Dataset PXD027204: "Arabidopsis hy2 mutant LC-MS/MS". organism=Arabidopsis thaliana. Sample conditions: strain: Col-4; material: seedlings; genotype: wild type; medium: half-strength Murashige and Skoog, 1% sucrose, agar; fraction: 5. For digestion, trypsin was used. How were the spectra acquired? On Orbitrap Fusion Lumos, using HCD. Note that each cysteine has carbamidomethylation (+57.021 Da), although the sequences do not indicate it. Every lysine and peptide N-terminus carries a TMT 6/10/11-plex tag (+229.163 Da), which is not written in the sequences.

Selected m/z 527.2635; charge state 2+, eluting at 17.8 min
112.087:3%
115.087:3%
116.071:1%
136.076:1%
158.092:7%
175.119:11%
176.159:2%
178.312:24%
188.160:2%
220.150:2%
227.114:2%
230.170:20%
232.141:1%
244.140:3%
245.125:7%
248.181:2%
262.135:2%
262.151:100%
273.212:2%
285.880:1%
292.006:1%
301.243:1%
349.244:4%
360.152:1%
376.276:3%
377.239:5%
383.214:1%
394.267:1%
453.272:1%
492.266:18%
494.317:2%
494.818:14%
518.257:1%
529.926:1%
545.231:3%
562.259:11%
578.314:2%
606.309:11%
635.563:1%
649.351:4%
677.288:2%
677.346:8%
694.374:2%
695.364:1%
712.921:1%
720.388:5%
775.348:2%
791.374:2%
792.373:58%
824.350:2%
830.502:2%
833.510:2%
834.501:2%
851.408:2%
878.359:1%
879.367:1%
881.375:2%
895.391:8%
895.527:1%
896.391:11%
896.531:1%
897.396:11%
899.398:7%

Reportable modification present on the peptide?
Nope.

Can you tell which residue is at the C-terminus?
Arginine (R).

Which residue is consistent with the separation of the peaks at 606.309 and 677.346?
Difference 71.037, in line with alanine (A) (residue mass 71.037).

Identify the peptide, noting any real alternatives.
FDNADSR - 99%

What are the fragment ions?
262.15 y2; 792.37 b5; 230.17 cleaved tag; 492.27 b2; 562.26 y5; 175.12 y1; 606.31 b3; 677.35 b4; 158.09 y1-NH3; 245.13 y2-NH3; 377.24 b1; 649.35 a4; 349.24 a1; 112.09 Imm-R-NH3; 244.14 y2-H2O; 545.23 y5-NH3; 677.29 y6; 775.35 b5-NH3; 578.31 a3; 518.26 prec-H2O++; 360.15 y3-NH3

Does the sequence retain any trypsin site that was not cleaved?
Missed cleavages: none.

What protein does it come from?
tRNA uridine 5-carboxymethylaminomethyl modification enzyme C-terminal subdomain domain-containing protein (AXX17_At2g08580, A0A178VS88), residues 907 to 913; number of other genes with the same peptide: 4.

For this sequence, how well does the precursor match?
The mass error is +3.3 ppm, as the calculated m/z is 527.2618.